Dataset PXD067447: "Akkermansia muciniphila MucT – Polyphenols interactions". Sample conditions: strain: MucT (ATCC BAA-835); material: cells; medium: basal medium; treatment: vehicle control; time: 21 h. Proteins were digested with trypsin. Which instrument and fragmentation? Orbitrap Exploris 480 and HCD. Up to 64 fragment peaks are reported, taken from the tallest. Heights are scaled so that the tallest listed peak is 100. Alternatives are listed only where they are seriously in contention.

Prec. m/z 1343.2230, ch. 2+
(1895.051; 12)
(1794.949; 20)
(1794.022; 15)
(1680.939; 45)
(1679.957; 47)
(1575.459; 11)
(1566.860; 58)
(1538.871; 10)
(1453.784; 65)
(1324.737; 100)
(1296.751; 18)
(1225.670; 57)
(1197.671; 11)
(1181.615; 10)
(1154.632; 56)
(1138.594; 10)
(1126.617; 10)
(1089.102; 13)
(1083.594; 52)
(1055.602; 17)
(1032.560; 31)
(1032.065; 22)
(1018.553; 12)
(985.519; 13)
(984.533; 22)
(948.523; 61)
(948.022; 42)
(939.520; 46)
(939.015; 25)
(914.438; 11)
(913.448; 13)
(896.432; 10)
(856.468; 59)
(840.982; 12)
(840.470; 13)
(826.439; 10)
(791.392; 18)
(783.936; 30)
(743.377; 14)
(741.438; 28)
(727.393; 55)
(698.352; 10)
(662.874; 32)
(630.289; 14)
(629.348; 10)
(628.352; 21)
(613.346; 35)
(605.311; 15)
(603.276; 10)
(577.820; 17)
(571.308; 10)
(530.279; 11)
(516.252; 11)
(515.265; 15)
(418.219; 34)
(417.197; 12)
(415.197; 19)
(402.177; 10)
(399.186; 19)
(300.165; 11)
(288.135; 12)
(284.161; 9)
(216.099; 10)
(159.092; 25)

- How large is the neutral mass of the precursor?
  The neutral mass is 2684.431 Da, from (m/z − 1.00728) × 2.

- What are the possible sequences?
  NFRPIIDQVAAVEILNTWLDSTLG 0.99

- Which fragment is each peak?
  m/z 159.092: Imm-W
m/z 216.099: int. NT
m/z 288.135: int. TW
m/z 402.177: int. NTW
m/z 415.197: int. WLD
m/z 417.197: int. LDST
m/z 418.219: b3
m/z 515.265: b4
m/z 605.311: y6
m/z 628.352: b5
m/z 662.874: b12++
m/z 727.393: b13++
m/z 741.438: b6
m/z 783.936: b14++
m/z 791.392: y7
m/z 840.470: b15++
m/z 856.468: b7
m/z 939.015: b17-H2O++
m/z 939.520: b17-NH3++
m/z 948.022: b17++
m/z 948.523: b17++ isotope
m/z 984.533: b8
m/z 1032.065: b18-H2O++
m/z 1032.560: b18-NH3++
m/z 1055.602: a9
m/z 1083.594: b9
m/z 1089.102: b19-NH3++
m/z 1154.632: b10
m/z 1197.671: a11
m/z 1225.670: b11
m/z 1324.737: b12
m/z 1453.784: b13
m/z 1538.871: a14
m/z 1566.860: b14
m/z 1679.957: b15
m/z 1895.051: b17

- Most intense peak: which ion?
  m/z 1324.737 is due to b12, that is, the first 12 residues (NFRPIIDQVAAV), charge 1+.

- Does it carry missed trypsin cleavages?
  There are none.

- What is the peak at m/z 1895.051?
  The ion observed at m/z 1895.051 is b17. It represents the first 17 residues (NFRPIIDQVAAVEILNT), charge 1+.

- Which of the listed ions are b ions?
  b3, b4, b5, b6, b7, b8, b9, b10, b11, b12, b13, b14, b15 and b17.